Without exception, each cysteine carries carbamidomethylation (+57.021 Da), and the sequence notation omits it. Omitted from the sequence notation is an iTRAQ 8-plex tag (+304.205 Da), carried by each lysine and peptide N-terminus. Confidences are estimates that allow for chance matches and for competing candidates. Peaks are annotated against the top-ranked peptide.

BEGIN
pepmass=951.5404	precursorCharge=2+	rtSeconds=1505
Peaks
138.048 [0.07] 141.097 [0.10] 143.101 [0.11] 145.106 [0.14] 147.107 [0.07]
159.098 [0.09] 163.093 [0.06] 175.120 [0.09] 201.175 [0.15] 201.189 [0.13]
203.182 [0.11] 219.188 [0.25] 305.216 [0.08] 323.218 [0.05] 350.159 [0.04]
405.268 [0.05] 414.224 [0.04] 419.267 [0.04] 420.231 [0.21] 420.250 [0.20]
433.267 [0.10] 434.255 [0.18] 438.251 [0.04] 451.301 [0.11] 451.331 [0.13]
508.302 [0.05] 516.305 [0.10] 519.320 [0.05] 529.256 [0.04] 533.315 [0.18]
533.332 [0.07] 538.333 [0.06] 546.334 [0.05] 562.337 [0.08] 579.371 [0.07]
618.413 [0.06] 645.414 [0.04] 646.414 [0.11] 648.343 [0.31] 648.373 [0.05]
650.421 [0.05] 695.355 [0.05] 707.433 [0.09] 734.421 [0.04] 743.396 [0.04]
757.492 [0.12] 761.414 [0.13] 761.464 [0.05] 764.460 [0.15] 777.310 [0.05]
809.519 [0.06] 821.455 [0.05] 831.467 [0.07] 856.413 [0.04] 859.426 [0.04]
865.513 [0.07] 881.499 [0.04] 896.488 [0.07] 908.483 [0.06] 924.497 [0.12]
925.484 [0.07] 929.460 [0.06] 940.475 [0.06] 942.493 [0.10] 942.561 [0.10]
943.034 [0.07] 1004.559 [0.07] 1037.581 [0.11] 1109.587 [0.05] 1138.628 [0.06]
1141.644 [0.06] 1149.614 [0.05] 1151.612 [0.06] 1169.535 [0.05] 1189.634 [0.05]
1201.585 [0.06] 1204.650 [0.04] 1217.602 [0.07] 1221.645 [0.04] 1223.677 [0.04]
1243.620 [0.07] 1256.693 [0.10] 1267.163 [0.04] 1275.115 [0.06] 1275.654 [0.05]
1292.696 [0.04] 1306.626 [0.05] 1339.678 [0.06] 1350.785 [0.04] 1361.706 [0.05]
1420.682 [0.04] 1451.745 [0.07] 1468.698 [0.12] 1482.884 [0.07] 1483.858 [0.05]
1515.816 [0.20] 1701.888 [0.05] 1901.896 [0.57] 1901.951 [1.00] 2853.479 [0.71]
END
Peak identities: 533.315 is b2+; 579.371 is y2+; 648.343 is b3+; 707.433 is y3+; 764.460 is y4+; 865.513 is y5+; 924.497 is b5+; 943.034 is p-NH3++; 1037.581 is b6+; 1138.628 is b7+; 1141.644 is y7+; 1451.745 is b10+
Possible sequences:
#1 DLDIYLTGQQK (confidence 0.90)
Mods: only the fixed ones | Formula: C71[13C]14H140N20[15N]2O26 | Calculated mass: 1901.0720 Da | Precursor mass error: -3.0 ppm | Cleavages seen: 9 of 10 | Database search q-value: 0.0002 | Observed mass: 1901.066 Da | Residues whose order the peaks leave open: D1-L2

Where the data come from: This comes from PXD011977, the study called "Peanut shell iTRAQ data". The specimen is from Arachis hypogaea. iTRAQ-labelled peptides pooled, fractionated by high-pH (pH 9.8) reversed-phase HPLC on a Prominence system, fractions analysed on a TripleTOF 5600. Experimental condition: run type: fraction series; material: shell; extract: high-pH reversed-phase peptide fraction; itraq channels: mixed treatment conditions. The peptides come from proteins digested with trypsin. Which instrument? TripleTOF 5600.